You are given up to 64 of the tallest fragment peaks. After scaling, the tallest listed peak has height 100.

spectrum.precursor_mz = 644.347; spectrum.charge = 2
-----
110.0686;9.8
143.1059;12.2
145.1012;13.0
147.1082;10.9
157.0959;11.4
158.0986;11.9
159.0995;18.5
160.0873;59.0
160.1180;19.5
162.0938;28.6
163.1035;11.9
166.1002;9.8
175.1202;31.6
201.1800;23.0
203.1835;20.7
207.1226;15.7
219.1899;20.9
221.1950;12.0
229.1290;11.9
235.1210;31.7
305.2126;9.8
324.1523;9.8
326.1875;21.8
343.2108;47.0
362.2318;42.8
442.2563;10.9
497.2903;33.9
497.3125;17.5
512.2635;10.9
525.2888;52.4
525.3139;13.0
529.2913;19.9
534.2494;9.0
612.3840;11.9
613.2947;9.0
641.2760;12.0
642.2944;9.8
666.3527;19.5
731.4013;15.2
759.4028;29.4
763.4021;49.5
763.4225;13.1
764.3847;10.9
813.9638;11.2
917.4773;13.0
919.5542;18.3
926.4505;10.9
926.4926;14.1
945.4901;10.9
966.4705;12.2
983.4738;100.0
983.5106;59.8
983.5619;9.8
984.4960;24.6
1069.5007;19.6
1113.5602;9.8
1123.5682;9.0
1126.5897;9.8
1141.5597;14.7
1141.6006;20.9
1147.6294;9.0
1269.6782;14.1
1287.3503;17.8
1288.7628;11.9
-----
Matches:
* [iTRAQ8plex]-GYPHWPAR, probability 0.99
Mods: an iTRAQ 8-plex tag on the N-terminus | Chemical formula: C54[13C]7H86N17[15N]O13 | Monoisotopic mass: 1286.6827 Da | Explained intensity: 30% | Cleavages seen: 6 of 7 | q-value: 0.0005 | Precursor neutral mass: 1286.679 Da
Peak assignments: 110.0686 [imm H] | 175.1202 [y1] | 229.1290 [y2-17] | 305.2126 [intact tag] | 326.1875 [y3-17] | 343.2108 [y3] | 362.2318 [b1] | 512.2635 [y4-17] | 525.2888 [b2] | 529.2913 [y4] | 666.3527 [y5] | 759.4028 [b4] | 763.4021 [y6] | 926.4505 [y7] | 945.4901 [b5] | 1113.5602 [b7]

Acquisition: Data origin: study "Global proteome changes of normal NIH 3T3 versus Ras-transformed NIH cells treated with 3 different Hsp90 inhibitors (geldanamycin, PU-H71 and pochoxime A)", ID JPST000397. Sample source (organism): Mus musculus. The protein sample was treated with trypsin for digestion. The mass spectrometer was TripleTOF 5600.